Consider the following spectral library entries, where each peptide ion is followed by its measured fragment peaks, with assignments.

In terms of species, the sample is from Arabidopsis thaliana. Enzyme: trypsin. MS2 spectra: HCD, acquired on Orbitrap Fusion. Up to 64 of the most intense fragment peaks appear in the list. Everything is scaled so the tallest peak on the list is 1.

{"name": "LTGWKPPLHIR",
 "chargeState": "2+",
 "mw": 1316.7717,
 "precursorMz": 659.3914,
 "mz": [129.102, 159.091, 175.119, 187.144, 197.128, 215.139, 216.113, 244.108, 254.150, 272.161, 298.155, 315.182, 317.161, 345.156, 366.730, 372.204, 412.234, 425.262, 430.245, 430.777, 445.256, 458.240, 552.327, 558.340, 576.351, 586.335, 602.851, 635.399, 650.388, 650.879, 672.418, 683.386, 714.439, 715.424, 732.451, 860.545, 1046.623, 1103.644],
 "rel_int": [0.169, 0.129, 0.031, 0.031, 0.013, 0.038, 0.051, 0.035, 0.075, 0.021, 0.040, 0.037, 0.013, 0.036, 0.063, 0.011, 0.025, 0.015, 0.150, 0.044, 0.013, 0.050, 0.034, 0.015, 0.012, 0.013, 0.064, 0.078, 0.030, 0.013, 0.019, 0.012, 0.014, 0.052, 1.000, 0.162, 0.015, 0.054],
 "ann": ["", "imm. W", "y(1)+", "a(2)+", "b(2)-H2O+", "b(2)+", "GW-CO internal", "GW internal", "b(3)-H2O+", "b(3)+", "", "WK internal", "", "TGW internal", "y(6)++", "GWK internal", "WKP internal", "y(3)+", "a(4)+", "y(7)++", "PPLH internal", "b(4)+", "y(9)++", "a(5)+", "", "b(5)+", "y(10)++", "y(5)+", "precursor-H2O++", "precursor-NH3++", "", "b(6)+", "", "y(6)-NH3+", "y(6)+", "y(7)+", "y(8)+", "y(9)+"]}
Posterior probability: 0.99

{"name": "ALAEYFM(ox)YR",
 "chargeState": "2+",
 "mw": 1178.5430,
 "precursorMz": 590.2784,
 "mz": [86.096, 102.055, 103.490, 110.600, 120.080, 136.075, 147.076, 155.081, 157.133, 166.086, 173.092, 175.119, 181.633, 185.109, 185.128, 185.147, 201.087, 204.098, 211.144, 223.107, 247.107, 251.103, 256.165, 272.125, 283.144, 293.112, 305.143, 314.171, 316.647, 321.156, 338.182, 357.213, 364.152, 379.186, 385.208, 398.179, 404.192, 421.221, 421.696, 422.943, 453.693, 480.208, 485.217, 559.747, 568.287, 569.202, 632.285, 717.317, 731.349, 732.362, 784.324, 795.347, 802.331, 816.433, 842.384, 860.391, 901.401, 904.406, 906.378, 924.390, 931.428, 977.414, 995.424, 995.665],
 "rel_int": [0.279, 0.022, 0.018, 0.019, 0.060, 0.132, 0.039, 0.035, 1.000, 0.026, 0.135, 0.083, 0.034, 0.018, 0.711, 0.019, 0.198, 0.018, 0.035, 0.022, 0.022, 0.029, 0.165, 0.021, 0.028, 0.018, 0.019, 0.038, 0.026, 0.029, 0.076, 0.035, 0.051, 0.039, 0.039, 0.084, 0.024, 0.041, 0.031, 0.023, 0.019, 0.035, 0.121, 0.023, 0.207, 0.017, 0.332, 0.020, 0.436, 0.021, 0.022, 0.570, 0.039, 0.056, 0.037, 0.336, 0.045, 0.034, 0.037, 0.311, 0.751, 0.024, 0.592, 0.021],
 "ann": ["imm. L/I", "imm. E", "", "", "imm. F", "imm. Y", "", "", "a(2)+", "", "AE-CO internal", "y(1)+", "", "", "b(2)+", "", "AE internal", "", "", "", "", "", "b(3)+", "", "", "EY internal", "", "LAE internal", "y(4)++", "y(2)-NH3+", "y(2)+", "a(4)+", "AEY internal", "", "b(4)+", "y(5)++", "", "y(3)-CH4SO+", "", "", "y(6)-H2O++", "", "y(3)+", "", "y(4)-CH4SO+", "", "y(4)+", "", "y(5)-CH4SO+", "", "", "y(5)+", "", "", "", "y(6)-CH4SO+", "", "", "y(6)-H2O+", "y(6)+", "y(7)-CH4SO+", "y(7)-H2O+", "y(7)+", ""]}
Posterior probability: 0.99

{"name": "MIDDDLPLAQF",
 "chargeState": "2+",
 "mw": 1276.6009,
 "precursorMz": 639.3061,
 "mz": [101.071, 104.052, 120.080, 136.075, 157.133, 166.086, 172.115, 181.097, 181.625, 183.076, 183.149, 185.128, 197.128, 200.103, 201.087, 211.144, 213.087, 217.137, 229.119, 231.113, 245.132, 276.135, 277.119, 282.182, 285.200, 294.145, 299.208, 310.140, 312.119, 313.191, 314.171, 344.146, 346.088, 348.156, 360.159, 365.184, 400.679, 410.240, 413.168, 421.174, 431.179, 437.168, 439.183, 441.164, 459.173, 475.188, 510.221, 514.215, 556.224, 572.207, 575.320, 590.214, 611.269, 658.276, 675.303, 685.291, 687.270, 703.299, 740.346, 782.344, 800.351, 871.389, 913.440, 960.448],
 "rel_int": [0.254, 0.146, 0.769, 0.125, 0.112, 0.657, 0.276, 0.536, 0.159, 0.227, 0.296, 0.235, 0.107, 0.729, 0.151, 0.437, 0.195, 1.000, 0.121, 0.185, 0.298, 0.988, 0.881, 0.419, 0.099, 0.275, 0.102, 0.250, 0.138, 0.120, 0.122, 0.178, 0.428, 0.268, 0.189, 0.098, 0.304, 0.461, 0.112, 0.096, 0.142, 0.177, 0.252, 0.176, 0.535, 0.147, 0.233, 0.104, 0.156, 0.196, 0.499, 0.758, 0.171, 0.230, 0.273, 0.169, 0.150, 0.719, 0.099, 0.111, 0.332, 0.147, 0.160, 0.108],
 "ann": ["imm. Q", "imm. M", "imm. F", "", "LA-CO internal", "y(1)+", "", "", "", "", "LP-CO internal", "LA internal", "", "AQ internal", "", "LP internal", "", "a(2)+", "ID internal", "", "b(2)+", "y(2)-H2O+", "y(2)-NH3+", "PLA internal", "", "y(2)+", "", "", "", "", "", "IDD internal", "DDD internal", "y(3)-NH3+", "b(3)+", "y(3)+", "", "PLAQ internal", "", "", "", "", "", "", "IDDD internal", "b(4)+", "", "", "", "b(5)-H2O+", "y(5)+", "b(5)+", "", "", "a(6)+", "b(6)-H2O+", "", "b(6)+", "", "b(7)-H2O+", "b(7)+", "", "b(8)+", ""]}
Posterior probability: 0.99